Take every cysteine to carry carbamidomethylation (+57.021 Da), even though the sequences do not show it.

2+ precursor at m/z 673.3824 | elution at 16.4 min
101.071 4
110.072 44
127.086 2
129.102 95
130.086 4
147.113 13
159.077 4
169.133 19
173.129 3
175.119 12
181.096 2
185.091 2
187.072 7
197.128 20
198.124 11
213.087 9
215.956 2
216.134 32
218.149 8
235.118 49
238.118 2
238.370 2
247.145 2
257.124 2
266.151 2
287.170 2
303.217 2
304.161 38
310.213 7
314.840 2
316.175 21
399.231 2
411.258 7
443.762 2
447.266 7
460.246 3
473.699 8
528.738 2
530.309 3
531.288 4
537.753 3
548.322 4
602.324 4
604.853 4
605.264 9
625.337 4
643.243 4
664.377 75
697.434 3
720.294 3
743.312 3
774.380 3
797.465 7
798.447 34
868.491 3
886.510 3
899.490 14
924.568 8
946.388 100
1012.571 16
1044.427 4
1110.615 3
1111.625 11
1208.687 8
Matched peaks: y1+ (147.113), y2+ (218.149), y4+ (460.246), y5+ (531.288), y6+ (602.324), y8+ (798.447), y9+ (899.490), y10+ (1012.571), y11+ (1111.625), y12+ (1208.687), y12++ (604.853), b2+ (235.118), b4+ (447.266), b5+ (548.322), b9+ (886.510), b9++ (443.762), y1-H2O+ (129.102), y1-NH3+ (130.086), b3-H2O+ (316.175), b5-H2O+ (530.309), b8-H2O+ (797.465), b8-H2O++ (399.231), b9-H2O+ (868.491), b11-H2O+ (1110.615), p-H2O++ (664.377), int. PV-CO (169.133), int. PV (197.128), int. AAN (257.124), int. PVL (310.213), int. PVLT (411.258), imm Q (101.071), imm H (110.072)
Peptide matches: {"HPVLTPVAANQAK": 0.99}
Modified residues: none
Elemental formula: C60H100N18O17
Error: -0.8 ppm
Explained intensity: 63%
Bonds covered: 10 of 12
Protein match: Nuclear pore complex protein Nup214 (NUP214, P35658)
Protein positions: 1152-1164
Neutral mass: 1344.750 Da
Stretches of unproven order: P6-V7, N10-Q11

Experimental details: Species sampled: Homo sapiens. Sample details: run type: fraction series; strain: MHCC97H; material: cells; health: hepatocellular carcinoma; method: Q Exactive, data-dependent LC-MS/MS; fraction: fraction 7. Which fragmentation method? HCD.